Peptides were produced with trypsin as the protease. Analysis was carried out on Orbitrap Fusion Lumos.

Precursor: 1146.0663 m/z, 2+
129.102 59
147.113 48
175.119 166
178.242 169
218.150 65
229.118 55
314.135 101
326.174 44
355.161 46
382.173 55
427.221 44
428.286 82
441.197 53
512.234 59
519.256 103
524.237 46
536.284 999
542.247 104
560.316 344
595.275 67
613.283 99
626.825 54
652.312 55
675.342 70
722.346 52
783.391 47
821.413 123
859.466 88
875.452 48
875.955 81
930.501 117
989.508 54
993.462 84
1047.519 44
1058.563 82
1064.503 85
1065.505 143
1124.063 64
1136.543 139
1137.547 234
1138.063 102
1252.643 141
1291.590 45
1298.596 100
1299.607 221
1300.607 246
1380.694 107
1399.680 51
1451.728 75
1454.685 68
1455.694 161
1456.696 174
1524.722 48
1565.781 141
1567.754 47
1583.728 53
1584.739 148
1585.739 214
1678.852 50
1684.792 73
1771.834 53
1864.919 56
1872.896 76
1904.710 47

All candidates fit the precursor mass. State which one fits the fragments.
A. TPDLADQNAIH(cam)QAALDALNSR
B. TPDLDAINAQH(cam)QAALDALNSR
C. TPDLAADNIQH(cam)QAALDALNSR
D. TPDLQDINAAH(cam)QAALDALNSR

Option B, TPDLDAINAQH(cam)QAALDALNSR. Matched fragment ions of the b and y series: 14 for A, 20 for B, 13 for C and 13 for D.

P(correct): 0.90
Assigned peaks:
y5	560.316
precursor-NH3^2	1137.547
y1	175.119
y14	1565.781
y11	1252.643
y9	930.501
y12	1380.694
b5	542.247
b3	314.135
b6	613.283
y8	859.466
y10	1058.563
y16^2 M+1	875.955
y13	1451.728
y6	675.342
b6-H2O	595.275
PDLDA internal	512.234
y17	1864.919
y18^2	989.508
y11^2	626.825
PDLD internal	441.197
y15	1678.852
y16^2	875.452
y14^2	783.391
b5-H2O	524.237
PDL internal	326.174
b4	427.221